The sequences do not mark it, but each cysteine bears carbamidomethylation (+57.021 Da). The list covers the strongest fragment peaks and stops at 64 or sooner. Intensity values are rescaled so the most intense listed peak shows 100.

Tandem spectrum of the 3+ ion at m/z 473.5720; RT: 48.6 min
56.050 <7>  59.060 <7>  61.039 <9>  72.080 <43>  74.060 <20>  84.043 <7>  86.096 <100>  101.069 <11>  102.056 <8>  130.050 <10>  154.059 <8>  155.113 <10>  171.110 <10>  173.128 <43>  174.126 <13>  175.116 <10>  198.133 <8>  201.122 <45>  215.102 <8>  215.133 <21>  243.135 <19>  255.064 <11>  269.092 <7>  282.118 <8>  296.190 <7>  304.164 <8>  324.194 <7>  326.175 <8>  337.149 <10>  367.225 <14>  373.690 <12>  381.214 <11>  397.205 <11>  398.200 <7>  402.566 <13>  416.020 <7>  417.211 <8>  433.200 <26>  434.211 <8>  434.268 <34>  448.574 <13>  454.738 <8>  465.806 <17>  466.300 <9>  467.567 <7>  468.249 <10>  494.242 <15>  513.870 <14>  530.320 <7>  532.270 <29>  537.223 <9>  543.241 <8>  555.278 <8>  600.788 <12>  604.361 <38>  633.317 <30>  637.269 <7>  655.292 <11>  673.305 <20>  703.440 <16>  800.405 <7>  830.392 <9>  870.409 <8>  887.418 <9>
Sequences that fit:
- TVDVEELTVEER, firm
PTMs: none; Monoisotopic mass: 1417.6937 Da; Mass error: +0.4 ppm; Share of listed intensity explained: 48%; Measured neutral mass: 1417.694 Da; Order not shown by the fragments: T1-V2, D3-E6
Assignments: 175.116 y1, 304.164 y2, 433.200 y3, 532.270 y4, 633.317 y5, 201.122 b2, 673.305 b6, 887.418 b8, 494.242 y8-NH3^2, 600.788 y10-H2O^2, 397.205 b4-H2O, 655.292 b6-H2O, 74.060 a1, 173.128 a2, 467.567 prec-H2O^3, 215.102 int(VD), 72.080 immonium V, 84.043 immonium E-H2O, 86.096 immonium L/I, 102.056 immonium E

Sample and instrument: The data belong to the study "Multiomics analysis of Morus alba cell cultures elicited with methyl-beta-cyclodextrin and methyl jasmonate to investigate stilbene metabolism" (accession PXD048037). Sample origin: Morus alba. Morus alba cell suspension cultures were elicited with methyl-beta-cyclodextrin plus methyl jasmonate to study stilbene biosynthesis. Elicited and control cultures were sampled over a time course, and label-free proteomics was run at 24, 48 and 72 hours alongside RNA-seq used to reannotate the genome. The sample: material: suspension culture cells; extract: total protein, phenol extraction, tryptic digest. Digested with trypsin. Instrument used: 6550 iFunnel Q-TOF LC/MS. Fragmentation used: CID.